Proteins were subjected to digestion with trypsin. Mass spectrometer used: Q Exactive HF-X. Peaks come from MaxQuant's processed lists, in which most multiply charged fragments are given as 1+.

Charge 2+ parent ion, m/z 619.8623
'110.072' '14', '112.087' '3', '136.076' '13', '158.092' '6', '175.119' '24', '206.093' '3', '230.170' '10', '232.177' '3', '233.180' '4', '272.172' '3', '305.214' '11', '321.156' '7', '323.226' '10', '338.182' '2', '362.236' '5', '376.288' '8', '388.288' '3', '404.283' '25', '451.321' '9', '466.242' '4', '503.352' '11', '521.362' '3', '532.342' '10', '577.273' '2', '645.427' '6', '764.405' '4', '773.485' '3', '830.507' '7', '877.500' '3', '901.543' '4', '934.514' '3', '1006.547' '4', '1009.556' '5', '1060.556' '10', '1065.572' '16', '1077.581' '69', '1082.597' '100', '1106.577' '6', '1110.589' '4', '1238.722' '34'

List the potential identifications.
- (tmtpro)-GLGLQGAYR: near certain

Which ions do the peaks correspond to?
{"1238.722": "p", "175.119": "y1", "136.076": "Imm-Y", "305.214": "intact tag", "532.342": "b3", "321.156": "y2-NH3", "830.507": "b6", "645.427": "b4", "158.092": "y1-NH3", "362.236": "b1", "764.405": "y7", "466.242": "y4", "901.543": "b7", "773.485": "b5", "112.087": "Imm-R-NH3", "577.273": "y5-NH3", "338.182": "y2"}

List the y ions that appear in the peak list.
y1, y2, y4 and y7.

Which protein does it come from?
Nebulin-related-anchoring protein (NRAP, Q86VF7), residues 1689 to 1697.

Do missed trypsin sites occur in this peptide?
None present.